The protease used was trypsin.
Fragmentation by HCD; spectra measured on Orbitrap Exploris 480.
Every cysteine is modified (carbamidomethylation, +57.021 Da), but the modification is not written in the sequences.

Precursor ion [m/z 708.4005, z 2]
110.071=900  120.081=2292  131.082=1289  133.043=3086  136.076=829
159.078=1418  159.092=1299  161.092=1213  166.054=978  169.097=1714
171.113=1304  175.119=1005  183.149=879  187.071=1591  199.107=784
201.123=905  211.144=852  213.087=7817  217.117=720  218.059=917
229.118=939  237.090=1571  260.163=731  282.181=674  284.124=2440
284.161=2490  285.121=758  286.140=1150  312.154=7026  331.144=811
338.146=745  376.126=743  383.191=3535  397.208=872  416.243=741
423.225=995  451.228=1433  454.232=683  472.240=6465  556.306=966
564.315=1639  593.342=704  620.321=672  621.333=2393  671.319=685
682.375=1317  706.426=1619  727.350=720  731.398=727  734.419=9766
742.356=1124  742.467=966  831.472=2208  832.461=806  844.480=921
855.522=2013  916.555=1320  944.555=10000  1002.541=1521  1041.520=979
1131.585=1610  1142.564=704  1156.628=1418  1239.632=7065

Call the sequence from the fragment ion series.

The precursor sits at m/z 708.4005 with charge 2+, so the neutral mass is 1414.786 Da.

Start at 19.018 (water plus a proton) and follow the y series from the C-terminus:
y2 161.092: +142.074 = a gap consistent with A + A
y3 260.163: +99.071 = V
y5 472.240: +212.077 = a gap, perhaps D + P
y7 682.375: +210.135 = a gap, perhaps L/I + P
From the final y ion to the whole peptide (MH+): 733.42 = a gap that this step does not resolve

b ions in order from the N-terminus, measured from a proton (1.007):
b 338.146: +337.139 = a gap that this step does not resolve
b 451.228: +113.082 = L/I
b 564.315: +113.087 = L/I
b 621.333: +57.018 = G
b 734.419: +113.086 = L/I
b 831.472: +97.053 = P
b 944.555: +113.083 = L/I
b 1156.628: +212.073 = a gap, perhaps D + P
From the final b ion to the whole peptide (MH+ minus water): 241.16 = a gap, perhaps L/I + Q

So far the sequence reads (337.139 Da)LLGLPL(212.073 Da)V(142.074 Da), with masses in place of the unread parts. Any L could be I.

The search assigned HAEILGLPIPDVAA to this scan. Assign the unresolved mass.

Gap 337.139 -> HAE (337.139)
Gap 212.073 -> PD (212.080)
Gap 142.074 -> AA (142.074)
Calculated mass 1414.782 Da; observed 1414.786 Da.

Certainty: 99%
Peaks accounted for: 110.07 Imm-H, 161.09 y2, 260.16 y3, 286.14 int(DVA), 312.15 int(PDV), 338.15 b3, 383.19 int(PDVA), 416.24 b8^2, 423.23 int(PIPD), 451.23 b4, 454.23 y5-18, 472.24 y5, 564.32 b5, 593.34 a6, 621.33 b6, 682.38 y7, 706.43 a7, 734.42 b7, 831.47 b8, 916.56 a9, 944.56 b9, 1156.63 b11